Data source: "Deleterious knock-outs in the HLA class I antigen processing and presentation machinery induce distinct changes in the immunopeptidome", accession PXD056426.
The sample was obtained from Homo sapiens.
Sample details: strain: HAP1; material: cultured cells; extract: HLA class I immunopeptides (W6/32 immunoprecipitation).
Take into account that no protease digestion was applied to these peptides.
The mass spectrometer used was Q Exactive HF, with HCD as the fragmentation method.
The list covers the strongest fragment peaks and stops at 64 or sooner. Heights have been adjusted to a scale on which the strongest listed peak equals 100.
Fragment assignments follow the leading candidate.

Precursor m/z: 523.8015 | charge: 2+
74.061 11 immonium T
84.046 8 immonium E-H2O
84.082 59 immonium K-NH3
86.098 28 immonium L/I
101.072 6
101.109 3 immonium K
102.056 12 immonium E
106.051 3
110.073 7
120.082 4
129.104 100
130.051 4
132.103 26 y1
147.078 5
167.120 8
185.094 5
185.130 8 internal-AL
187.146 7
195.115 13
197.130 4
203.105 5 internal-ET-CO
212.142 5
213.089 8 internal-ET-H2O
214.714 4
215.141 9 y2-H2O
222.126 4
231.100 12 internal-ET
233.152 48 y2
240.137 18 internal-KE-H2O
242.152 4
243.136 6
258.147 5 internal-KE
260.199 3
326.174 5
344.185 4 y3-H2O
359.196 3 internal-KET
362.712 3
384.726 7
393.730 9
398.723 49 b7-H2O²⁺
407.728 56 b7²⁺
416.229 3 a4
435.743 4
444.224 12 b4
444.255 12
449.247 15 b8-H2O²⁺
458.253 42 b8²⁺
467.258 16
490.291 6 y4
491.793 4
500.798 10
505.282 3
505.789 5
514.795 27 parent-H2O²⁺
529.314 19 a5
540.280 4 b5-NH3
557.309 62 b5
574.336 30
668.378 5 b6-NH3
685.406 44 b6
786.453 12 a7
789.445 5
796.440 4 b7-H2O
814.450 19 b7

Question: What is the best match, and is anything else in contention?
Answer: RESALKETL - 99%

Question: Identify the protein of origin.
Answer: Bromodomain adjacent to zinc finger domain protein 1A (BAZ1A, Q9NRL2), residues 914 to 922.

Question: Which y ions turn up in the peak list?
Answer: y1, y2 and y4.

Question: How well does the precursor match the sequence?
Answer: Calc. m/z 523.7957, error +11.1 ppm.

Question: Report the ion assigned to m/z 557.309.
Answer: The m/z 557.309 peak is b5, meaning the first 5 residues (RESAL), charge 1+.